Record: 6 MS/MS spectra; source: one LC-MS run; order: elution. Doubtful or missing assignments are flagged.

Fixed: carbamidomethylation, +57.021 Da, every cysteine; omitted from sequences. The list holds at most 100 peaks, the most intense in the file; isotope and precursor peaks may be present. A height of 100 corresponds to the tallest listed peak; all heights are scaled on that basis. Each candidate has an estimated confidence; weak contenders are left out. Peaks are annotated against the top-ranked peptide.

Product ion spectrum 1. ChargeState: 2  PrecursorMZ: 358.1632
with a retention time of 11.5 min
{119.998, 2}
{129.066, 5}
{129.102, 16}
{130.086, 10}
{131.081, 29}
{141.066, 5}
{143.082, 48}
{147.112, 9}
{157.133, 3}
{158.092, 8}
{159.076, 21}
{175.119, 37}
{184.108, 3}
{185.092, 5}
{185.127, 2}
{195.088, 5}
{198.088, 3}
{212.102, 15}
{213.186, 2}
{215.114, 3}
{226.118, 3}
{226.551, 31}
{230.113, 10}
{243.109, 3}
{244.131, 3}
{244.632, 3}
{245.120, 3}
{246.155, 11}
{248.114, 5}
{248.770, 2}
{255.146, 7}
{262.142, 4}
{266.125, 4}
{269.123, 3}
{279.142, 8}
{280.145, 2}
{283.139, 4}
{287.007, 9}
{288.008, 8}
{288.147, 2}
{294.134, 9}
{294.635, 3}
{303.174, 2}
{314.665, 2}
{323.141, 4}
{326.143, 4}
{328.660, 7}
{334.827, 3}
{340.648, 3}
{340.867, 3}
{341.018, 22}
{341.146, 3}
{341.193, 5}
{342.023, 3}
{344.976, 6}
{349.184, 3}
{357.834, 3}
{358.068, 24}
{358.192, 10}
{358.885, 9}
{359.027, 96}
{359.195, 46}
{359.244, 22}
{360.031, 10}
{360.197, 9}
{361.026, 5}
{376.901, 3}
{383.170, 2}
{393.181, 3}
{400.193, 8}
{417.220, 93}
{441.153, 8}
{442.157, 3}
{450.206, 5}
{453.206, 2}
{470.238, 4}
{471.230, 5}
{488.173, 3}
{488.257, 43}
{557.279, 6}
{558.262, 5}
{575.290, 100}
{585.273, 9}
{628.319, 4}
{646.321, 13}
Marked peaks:
mz,ion
129.066,b2
129.102,y1-H2O
130.086,y1-NH3
147.112,y1
244.131,y2-H2O
248.114,b3-H2O
262.142,y2
266.125,b3
294.134,y5²⁺
294.635,y5²⁺ iso1
323.141,b4
393.181,y3
450.206,y4
Peptide call: GAHGMDK [fair]

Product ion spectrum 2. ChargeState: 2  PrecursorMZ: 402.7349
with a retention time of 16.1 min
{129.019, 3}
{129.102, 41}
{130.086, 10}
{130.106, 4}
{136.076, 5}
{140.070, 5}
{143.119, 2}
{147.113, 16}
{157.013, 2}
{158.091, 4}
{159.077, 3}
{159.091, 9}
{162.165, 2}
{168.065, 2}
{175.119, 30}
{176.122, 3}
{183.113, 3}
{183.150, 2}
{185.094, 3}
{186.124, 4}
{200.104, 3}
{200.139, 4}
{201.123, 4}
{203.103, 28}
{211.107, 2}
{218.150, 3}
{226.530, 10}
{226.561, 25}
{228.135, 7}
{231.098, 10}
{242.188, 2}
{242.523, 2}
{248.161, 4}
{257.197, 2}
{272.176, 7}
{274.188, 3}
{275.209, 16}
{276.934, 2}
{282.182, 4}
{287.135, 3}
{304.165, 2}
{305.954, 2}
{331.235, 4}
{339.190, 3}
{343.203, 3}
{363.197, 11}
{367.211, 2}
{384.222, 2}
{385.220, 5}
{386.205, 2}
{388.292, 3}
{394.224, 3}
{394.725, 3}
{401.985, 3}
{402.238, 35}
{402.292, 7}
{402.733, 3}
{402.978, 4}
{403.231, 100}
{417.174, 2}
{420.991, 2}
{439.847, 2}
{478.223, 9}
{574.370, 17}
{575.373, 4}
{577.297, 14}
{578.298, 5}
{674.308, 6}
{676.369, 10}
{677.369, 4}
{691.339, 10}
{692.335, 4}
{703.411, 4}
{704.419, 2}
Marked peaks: nothing assigned
Peptide call: no peptide assigned

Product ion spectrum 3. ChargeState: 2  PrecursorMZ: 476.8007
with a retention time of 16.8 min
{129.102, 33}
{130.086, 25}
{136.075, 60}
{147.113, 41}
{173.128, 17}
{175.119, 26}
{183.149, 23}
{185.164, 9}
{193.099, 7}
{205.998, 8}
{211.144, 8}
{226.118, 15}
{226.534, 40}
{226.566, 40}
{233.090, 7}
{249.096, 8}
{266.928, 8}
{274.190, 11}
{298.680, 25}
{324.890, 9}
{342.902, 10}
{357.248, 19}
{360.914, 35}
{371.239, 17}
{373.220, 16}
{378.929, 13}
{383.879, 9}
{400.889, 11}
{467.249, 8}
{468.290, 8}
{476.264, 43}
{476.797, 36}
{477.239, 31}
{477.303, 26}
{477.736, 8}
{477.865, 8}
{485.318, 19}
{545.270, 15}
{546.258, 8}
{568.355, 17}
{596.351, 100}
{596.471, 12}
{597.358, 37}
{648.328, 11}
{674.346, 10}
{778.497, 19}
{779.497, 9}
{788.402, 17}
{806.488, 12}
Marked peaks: nothing assigned
Peptide call: unidentified

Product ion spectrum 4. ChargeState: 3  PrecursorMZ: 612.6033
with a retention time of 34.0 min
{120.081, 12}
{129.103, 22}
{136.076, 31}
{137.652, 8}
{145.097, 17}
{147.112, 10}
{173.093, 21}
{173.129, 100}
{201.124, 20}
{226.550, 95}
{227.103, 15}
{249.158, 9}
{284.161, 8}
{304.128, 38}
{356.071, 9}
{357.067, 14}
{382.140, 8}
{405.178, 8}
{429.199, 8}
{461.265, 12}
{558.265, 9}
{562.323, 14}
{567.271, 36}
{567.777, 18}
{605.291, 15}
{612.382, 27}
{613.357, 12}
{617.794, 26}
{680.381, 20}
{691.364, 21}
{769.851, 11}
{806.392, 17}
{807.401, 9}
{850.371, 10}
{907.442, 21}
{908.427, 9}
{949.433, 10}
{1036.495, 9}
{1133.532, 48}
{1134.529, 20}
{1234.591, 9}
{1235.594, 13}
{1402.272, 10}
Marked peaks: nothing assigned
Peptide call: no peptide assigned

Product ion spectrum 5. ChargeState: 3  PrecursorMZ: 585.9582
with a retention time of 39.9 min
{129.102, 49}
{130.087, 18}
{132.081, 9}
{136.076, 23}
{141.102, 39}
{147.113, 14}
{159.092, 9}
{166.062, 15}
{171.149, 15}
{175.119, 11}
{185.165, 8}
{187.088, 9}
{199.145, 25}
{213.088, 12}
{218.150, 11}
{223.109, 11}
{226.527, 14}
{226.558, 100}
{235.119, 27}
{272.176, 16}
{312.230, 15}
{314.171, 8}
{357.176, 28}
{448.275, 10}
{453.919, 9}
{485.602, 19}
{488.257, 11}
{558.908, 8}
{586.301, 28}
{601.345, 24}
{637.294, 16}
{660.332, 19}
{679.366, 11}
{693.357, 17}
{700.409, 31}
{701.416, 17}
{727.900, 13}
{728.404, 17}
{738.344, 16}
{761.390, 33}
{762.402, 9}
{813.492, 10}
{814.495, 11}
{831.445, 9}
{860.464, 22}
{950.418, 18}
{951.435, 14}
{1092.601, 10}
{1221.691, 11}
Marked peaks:
mz,ion
129.102,y1-H2O
130.087,y1-NH3
136.076,Y immonium
147.113,y1
223.109,a2
448.275,y4
637.294,b5
693.357,y6
738.344,b6
950.418,b8
Peptide call: SYRTETPDLNMTVTK [good]
Molecular formula: C74H122N20O27S
Precursor error: +1.1 ppm
Explained intensity: 21%
Order taken from the database: S1-E5, P7-D8, N10-M11, T12-T14

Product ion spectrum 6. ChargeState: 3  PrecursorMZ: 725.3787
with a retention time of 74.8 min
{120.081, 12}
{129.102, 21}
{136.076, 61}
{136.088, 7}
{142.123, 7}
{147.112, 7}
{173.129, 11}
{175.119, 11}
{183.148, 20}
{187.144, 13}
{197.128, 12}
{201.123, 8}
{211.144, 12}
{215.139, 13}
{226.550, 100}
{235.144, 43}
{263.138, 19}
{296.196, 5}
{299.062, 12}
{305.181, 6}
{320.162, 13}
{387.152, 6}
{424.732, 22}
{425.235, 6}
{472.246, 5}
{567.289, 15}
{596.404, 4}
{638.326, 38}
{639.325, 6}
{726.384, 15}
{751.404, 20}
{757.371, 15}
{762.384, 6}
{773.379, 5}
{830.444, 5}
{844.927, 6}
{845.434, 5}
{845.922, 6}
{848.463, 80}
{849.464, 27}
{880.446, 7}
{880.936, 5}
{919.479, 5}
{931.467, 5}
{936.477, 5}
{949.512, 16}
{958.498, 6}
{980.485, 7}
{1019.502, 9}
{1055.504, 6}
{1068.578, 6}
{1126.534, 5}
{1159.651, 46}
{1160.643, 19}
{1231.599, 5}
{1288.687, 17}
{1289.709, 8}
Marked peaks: nothing assigned
Peptide call: not identified

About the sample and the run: This one is from Fomitopsis pinicola. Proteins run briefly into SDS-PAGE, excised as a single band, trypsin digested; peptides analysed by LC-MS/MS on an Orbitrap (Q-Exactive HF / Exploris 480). Proteolytic enzyme: trypsin. Source instrument: Orbitrap Exploris 480.